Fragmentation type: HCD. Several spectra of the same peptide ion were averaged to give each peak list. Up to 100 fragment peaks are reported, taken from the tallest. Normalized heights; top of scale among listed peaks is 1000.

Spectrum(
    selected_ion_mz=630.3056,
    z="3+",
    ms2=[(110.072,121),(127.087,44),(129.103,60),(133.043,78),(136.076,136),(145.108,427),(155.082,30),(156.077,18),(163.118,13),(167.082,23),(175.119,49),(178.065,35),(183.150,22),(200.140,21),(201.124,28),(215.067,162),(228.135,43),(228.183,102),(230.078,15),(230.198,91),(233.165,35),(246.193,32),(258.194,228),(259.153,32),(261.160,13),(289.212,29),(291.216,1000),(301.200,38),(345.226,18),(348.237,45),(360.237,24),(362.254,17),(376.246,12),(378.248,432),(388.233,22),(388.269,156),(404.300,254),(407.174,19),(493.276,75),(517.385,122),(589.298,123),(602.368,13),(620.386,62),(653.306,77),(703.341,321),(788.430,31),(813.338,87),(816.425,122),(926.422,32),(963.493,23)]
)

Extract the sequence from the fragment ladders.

Converting the precursor at m/z 630.3056 (3+) to neutral mass gives 1887.895 Da.

Here is the y series, read from the C-terminus and starting from water plus a proton (19.018):
y1 291.216: +272.198 = K(+144.10)
y2 378.248: +87.032 = S
y3 493.276: +115.028 = D
y? 653.306: +160.030 = a gap, perhaps C + G
y? 813.338: +160.032 = a gap, perhaps C + G
y? 926.422: +113.084 = L/I
Subtract the last y ion from the whole peptide (MH+): 962.48 = an open gap

b fragments, read from the N-terminus, starting with one proton (1.007):
b1 258.194: +257.187 = L/I with the terminal +144.10
b2 345.226: +87.032 = S
b4 589.298: +244.072 = a gap, perhaps D + E, or M(+15.99) + P
b5 703.341: +114.043 = N
b6 816.425: +113.084 = L/I
b7 963.493: +147.068 = F

These singly charged ions give only part of the sequence: [+144.1021]-LS[244.072]NLFL[160.032][160.030]DSK[+144.1021]. Any L could be I.

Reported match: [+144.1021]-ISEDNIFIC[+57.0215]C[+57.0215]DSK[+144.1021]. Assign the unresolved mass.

The gap of 244.072 is ED, calculated 244.070.
The gap of 160.032 is C[+57.0215], calculated 160.031.
The gap of 160.030 is C[+57.0215], calculated 160.031.
The peptide's calculated mass is 1887.895 Da.

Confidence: firm, 99%
Fragment ions: y1 (291.216), y2 (378.248), intact tag (145.108), b5 (703.341), b1 (258.194), b4 (589.298), b6 (816.425), a1 (230.198), y5 (813.338), C(cam) immonium (133.043), y4 (653.306), y3 (493.276), int. NI (228.135), int. IF-CO (233.165), y6 (926.422), a6 (788.430), y2-H2O (360.237), b7 (963.493), int. NI-CO (200.140), y5²⁺ (407.174), b2 (345.226), int. DN (230.078), int. IF (261.160)